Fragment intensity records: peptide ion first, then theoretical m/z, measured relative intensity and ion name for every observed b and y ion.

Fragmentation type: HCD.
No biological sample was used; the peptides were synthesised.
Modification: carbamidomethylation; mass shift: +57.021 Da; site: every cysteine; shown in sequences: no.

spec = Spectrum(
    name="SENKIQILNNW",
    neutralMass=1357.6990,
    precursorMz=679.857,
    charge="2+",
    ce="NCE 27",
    peaks=[(205.097,35,"y(1)"),(217.082,28,"b(2)"),(319.140,58,"y(2)"),(331.125,10,"b(3)"),(350.685,3,"b(6)(2+)"),(407.227,7,"b(7)(2+)"),(433.183,32,"y(3)"),(459.220,22,"b(4)"),(463.769,7,"b(8)(2+)"),(520.790,8,"b(9)(2+)"),(546.267,26,"y(4)"),(572.304,49,"b(5)"),(577.812,16,"b(10)(2+)"),(659.351,13,"y(5)"),(700.362,62,"b(6)"),(787.410,7,"y(6)"),(813.446,100,"b(7)"),(900.494,2,"y(7)"),(926.531,62,"b(8)"),(1028.589,4,"y(8)"),(1040.573,29,"b(9)"),(1142.632,12,"y(9)"),(1154.616,26,"b(10)")]
)

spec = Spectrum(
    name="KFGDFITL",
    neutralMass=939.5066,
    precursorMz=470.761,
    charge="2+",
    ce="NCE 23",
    peaks=[(132.102,43,"y(1)"),(233.150,83,"y(2)"),(354.689,3,"b(6)(2+)"),(405.213,16,"b(7)(2+)"),(448.219,7,"b(4)"),(595.287,21,"b(5)"),(708.372,100,"b(6)"),(809.419,64,"b(7)")]
)

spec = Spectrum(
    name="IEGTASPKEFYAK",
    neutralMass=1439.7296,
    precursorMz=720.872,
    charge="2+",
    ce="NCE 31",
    peaks=[(147.113,48,"y(1)"),(218.150,42,"y(2)"),(243.134,80,"b(2)"),(300.155,22,"b(3)"),(381.213,17,"y(3)"),(401.203,11,"b(4)"),(441.740,6,"y(7)(2+)"),(472.240,3,"b(5)"),(485.256,9,"y(8)(2+)"),(520.774,6,"y(9)(2+)"),(528.282,22,"y(4)"),(559.272,2,"b(6)"),(571.298,13,"y(10)(2+)"),(599.809,100,"y(11)(2+)"),(656.325,5,"b(7)"),(657.324,15,"y(5)"),(664.330,81,"y(12)(2+)"),(785.419,5,"y(6)"),(882.472,88,"y(7)"),(913.463,7,"b(9)"),(969.504,63,"y(8)"),(1040.541,46,"y(9)"),(1060.531,11,"b(10)"),(1141.589,11,"y(10)"),(1198.610,79,"y(11)"),(1223.594,8,"b(11)"),(1294.631,8,"b(12)"),(1327.653,17,"y(12)")]
)

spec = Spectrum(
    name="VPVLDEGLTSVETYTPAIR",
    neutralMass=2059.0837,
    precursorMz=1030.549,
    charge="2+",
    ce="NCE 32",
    peaks=[(175.119,18,"y(1)"),(197.128,100,"b(2)"),(288.203,3,"y(2)"),(296.197,43,"b(3)"),(359.240,2,"y(3)"),(409.281,19,"b(4)"),(456.293,49,"y(4)"),(524.308,26,"b(5)"),(557.341,23,"y(5)"),(653.350,14,"b(6)"),(710.372,15,"b(7)"),(720.404,14,"y(6)"),(821.452,35,"y(7)"),(823.456,9,"b(8)"),(924.504,3,"b(9)"),(932.489,3,"y(17)(2+)"),(950.494,46,"y(8)"),(981.015,10,"y(18)(2+)"),(1011.536,2,"b(10)"),(1049.563,28,"y(9)"),(1136.595,66,"y(10)"),(1237.642,100,"y(11)"),(1239.647,3,"b(12)"),(1350.726,22,"y(12)"),(1407.748,67,"y(13)"),(1536.790,34,"y(14)"),(1651.817,51,"y(15)"),(1764.901,28,"y(16)"),(1863.970,12,"y(17)")]
)

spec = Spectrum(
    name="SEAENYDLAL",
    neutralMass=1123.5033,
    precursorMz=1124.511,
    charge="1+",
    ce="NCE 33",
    peaks=[(217.082,100,"b(2)"),(288.119,91,"b(3)"),(417.162,49,"b(4)"),(531.205,16,"b(5)"),(694.268,42,"b(6)"),(809.295,24,"b(7)")]
)

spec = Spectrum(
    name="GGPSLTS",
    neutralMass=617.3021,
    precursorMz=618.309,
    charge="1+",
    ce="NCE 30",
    peaks=[(207.098,1,"y(2)"),(212.103,5,"b(3)"),(299.135,17,"b(4)"),(320.182,7,"y(3)"),(412.219,100,"b(5)"),(504.266,33,"y(5)"),(513.267,57,"b(6)")]
)

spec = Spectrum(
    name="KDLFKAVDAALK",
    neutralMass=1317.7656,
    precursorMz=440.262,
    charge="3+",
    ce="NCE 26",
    peaks=[(147.113,40,"y(1)"),(244.129,9,"b(2)"),(260.197,12,"y(2)"),(308.687,6,"y(6)(2+)"),(316.692,3,"b(5)(2+)"),(331.234,7,"y(3)"),(344.205,13,"y(7)(2+)"),(352.211,16,"b(6)(2+)"),(357.213,7,"b(3)"),(401.745,11,"b(7)(2+)"),(402.271,28,"y(4)"),(408.253,13,"y(8)(2+)"),(459.258,16,"b(8)(2+)"),(481.787,17,"y(9)(2+)"),(494.777,6,"b(9)(2+)"),(504.282,23,"b(4)"),(517.298,66,"y(5)"),(530.295,12,"b(10)(2+)"),(538.329,27,"y(10)(2+)"),(586.837,7,"b(11)(2+)"),(595.843,100,"y(11)(2+)"),(616.366,42,"y(6)"),(632.377,16,"b(5)"),(687.404,43,"y(7)"),(703.414,6,"b(6)"),(802.482,2,"b(7)"),(815.499,7,"y(8)"),(962.567,2,"y(9)"),(1059.583,7,"b(10)")]
)

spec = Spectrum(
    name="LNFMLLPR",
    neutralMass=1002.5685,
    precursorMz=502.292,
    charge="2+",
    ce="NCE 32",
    peaks=[(175.119,17,"y(1)"),(228.134,51,"b(2)"),(272.172,24,"y(2)"),(375.203,13,"b(3)"),(385.256,26,"y(3)"),(498.340,74,"y(4)"),(629.380,63,"y(5)"),(776.449,100,"y(6)"),(890.492,25,"y(7)")]
)

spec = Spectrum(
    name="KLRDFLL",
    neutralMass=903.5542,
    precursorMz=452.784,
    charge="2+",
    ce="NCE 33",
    peaks=[(132.102,88,"y(1)"),(245.186,20,"y(2)"),(257.161,8,"b(4)(2+)"),(330.695,46,"b(5)(2+)"),(387.237,69,"b(6)(2+)"),(398.287,8,"b(3)"),(513.314,44,"b(4)"),(660.383,90,"b(5)"),(663.382,41,"y(5)"),(773.467,85,"b(6)"),(776.466,100,"y(6)")]
)

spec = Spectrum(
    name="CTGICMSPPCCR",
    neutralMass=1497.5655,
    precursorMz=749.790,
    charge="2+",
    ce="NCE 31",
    peaks=[(175.119,11,"y(1)"),(262.086,10,"b(2)"),(319.107,24,"b(3)"),(335.150,7,"y(2)"),(432.191,11,"b(4)"),(592.233,23,"y(4)"),(689.286,100,"y(5)"),(776.318,55,"y(6)"),(907.347,17,"b(8)"),(1067.389,37,"y(8)"),(1180.473,4,"y(9)"),(1237.495,13,"y(10)")]
)

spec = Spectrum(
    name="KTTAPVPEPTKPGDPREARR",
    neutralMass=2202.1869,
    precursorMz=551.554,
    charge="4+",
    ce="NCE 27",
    peaks=[(175.119,2,"y(1)"),(384.220,5,"b(11)(3+)"),(392.730,100,"y(6)(2+)"),(402.235,2,"b(4)"),(527.281,2,"y(9)(2+)"),(535.953,1,"y(14)(3+)"),(598.356,5,"b(6)"),(601.320,1,"b(17)(3+)"),(690.379,3,"y(12)(2+)"),(692.371,2,"y(19)(3+)"),(710.378,40,"b(14)(2+)"),(803.426,2,"y(14)(2+)"),(824.451,2,"b(8)")]
)

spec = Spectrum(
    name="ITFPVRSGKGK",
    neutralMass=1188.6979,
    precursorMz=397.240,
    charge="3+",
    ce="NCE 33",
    peaks=[(147.113,9,"y(1)"),(204.134,19,"y(2)"),(215.139,10,"b(2)"),(332.229,2,"y(3)"),(366.230,1,"y(7)(2+)"),(414.756,99,"y(8)(2+)"),(476.283,5,"y(5)"),(488.290,35,"y(9)(2+)"),(538.814,11,"y(10)(2+)"),(632.384,6,"y(6)"),(714.430,3,"b(6)"),(731.452,13,"y(7)"),(801.462,2,"b(7)"),(828.505,100,"y(8)")]
)